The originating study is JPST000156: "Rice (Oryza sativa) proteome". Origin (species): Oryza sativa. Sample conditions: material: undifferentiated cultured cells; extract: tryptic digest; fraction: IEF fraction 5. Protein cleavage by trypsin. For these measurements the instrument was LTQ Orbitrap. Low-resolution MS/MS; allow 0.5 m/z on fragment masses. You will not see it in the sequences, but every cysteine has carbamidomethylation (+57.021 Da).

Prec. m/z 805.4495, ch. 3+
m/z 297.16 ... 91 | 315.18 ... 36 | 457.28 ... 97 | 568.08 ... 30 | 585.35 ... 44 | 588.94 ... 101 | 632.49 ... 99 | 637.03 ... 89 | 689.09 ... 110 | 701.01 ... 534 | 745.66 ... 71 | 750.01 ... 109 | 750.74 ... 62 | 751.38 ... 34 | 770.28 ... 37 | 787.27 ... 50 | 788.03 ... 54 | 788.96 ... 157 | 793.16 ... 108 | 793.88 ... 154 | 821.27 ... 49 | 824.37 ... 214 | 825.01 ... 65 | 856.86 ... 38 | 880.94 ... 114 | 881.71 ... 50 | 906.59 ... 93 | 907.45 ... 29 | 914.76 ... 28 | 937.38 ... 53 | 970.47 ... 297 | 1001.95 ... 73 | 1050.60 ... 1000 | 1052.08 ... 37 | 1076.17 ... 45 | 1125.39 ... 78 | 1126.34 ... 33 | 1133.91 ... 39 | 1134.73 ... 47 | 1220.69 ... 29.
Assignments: 457.28: y4+, 585.35: y5+ +Q, 588.94: y10++, 632.49: y11++ +S, 689.09: y12++ +L, 745.66: y13++ +L, 788.96: y14++ +S, 824.37: y15++ +A, 880.94: y16++ +I, 1001.95: y18++ +EL, 1050.60: y19++ +P, 701.01: y19+++, 315.18: b2+ +QW, 297.16: b2-H2O+, 1220.69: b11-H2O+, 793.16: b14-H2O++, 906.59: b16-H2O++, 970.47: b17-H2O++, 1076.17: b19-H2O++
Assignment: QWPELIASLLSNIHQVQPNVK, near certain
Modified residues: none | Molecular formula: C110H176N30O31 | Calculated monoisotopic mass: 2413.3118 Da | Explained intensity: 74% | Bond coverage: 11 of 20 | Protein match: Importin-beta N-terminal domain containing protein, expressed (LOC_Os12g38110, Q9ZWR4) | Taxon: Oryza sativa | Precursor neutral mass: 2413.327 Da